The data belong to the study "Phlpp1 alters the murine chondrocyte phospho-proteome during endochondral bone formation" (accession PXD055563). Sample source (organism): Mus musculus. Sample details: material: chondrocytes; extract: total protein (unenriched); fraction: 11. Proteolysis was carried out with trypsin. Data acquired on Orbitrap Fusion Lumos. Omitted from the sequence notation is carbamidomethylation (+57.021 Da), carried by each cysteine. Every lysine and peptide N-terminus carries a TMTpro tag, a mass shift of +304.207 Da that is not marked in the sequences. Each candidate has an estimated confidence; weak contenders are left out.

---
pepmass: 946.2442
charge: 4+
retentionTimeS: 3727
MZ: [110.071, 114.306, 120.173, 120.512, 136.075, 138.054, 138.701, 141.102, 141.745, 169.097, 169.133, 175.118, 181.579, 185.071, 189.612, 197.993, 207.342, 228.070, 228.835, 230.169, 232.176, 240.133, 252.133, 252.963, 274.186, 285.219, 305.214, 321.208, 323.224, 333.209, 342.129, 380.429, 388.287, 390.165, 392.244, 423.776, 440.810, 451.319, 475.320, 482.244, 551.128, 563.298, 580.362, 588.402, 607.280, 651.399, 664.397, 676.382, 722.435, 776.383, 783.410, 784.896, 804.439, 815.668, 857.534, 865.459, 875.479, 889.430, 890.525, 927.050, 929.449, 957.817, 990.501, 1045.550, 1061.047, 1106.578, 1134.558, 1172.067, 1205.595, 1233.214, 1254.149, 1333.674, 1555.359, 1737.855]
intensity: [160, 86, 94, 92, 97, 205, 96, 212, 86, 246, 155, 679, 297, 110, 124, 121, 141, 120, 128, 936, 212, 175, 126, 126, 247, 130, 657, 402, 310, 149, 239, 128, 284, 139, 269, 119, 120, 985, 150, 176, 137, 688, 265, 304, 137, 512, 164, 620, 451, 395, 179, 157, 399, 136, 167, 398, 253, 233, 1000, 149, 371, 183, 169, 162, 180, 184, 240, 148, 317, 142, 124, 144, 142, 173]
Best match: EELQAN[Deamidated]GSAPAADKEEPASGSAATPAAAEK [highly likely]
PTMs: deamidation on N6
Monoisotopic mass: 3780.9475 Da
Error: +0.0 ppm
Backbone bonds with an ion: 13 of 29
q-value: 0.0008
Source protein: Myristoylated alanine-rich C-kinase substrate (Marcks, P26645)
Protein's organism: Mus musculus
Measured neutral mass: 3780.948 Da
Peak labels:
internal APA	240.133
tag ion	305.214
y1	451.319
b2	563.298
y2	580.362
y3	651.399
b3	676.382
y4	722.435
b4	804.439
b5	875.479
y6	890.525
b6	990.501
b15(2+)	1061.047
b8	1134.558
b9	1205.595